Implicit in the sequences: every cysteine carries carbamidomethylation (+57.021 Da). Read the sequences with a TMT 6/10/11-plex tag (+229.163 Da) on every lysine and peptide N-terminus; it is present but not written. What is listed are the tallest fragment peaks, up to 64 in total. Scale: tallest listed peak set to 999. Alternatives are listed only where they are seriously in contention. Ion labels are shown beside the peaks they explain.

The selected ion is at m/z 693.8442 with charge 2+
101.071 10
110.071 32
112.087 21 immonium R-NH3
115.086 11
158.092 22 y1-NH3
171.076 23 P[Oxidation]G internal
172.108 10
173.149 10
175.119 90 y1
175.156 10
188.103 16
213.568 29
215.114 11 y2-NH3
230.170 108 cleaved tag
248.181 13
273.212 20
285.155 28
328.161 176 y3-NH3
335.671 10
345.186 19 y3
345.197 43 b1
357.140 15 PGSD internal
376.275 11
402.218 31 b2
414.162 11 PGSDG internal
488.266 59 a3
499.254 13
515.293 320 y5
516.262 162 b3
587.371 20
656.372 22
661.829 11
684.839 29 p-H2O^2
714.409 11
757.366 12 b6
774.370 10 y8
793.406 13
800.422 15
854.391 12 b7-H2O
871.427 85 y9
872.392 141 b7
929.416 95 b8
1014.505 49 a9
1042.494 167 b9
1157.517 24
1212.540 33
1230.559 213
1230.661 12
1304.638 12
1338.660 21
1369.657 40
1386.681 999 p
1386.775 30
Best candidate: DGNPGSDGLP[Oxidation]GR, 0.75; alternatively something else, 0.25

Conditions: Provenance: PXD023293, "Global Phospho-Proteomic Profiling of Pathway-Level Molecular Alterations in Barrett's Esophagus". The sample derives from Homo sapiens. Sample conditions: material: esophageal biopsy; multiplexed: Barrett's esophagus, paired adjacent normal and non-Barrett's control biopsies. Proteins were cut into peptides with trypsin. Instrument for these spectra: Q Exactive HF-X. Charge deconvolution was applied to those fragments whose charge was readable.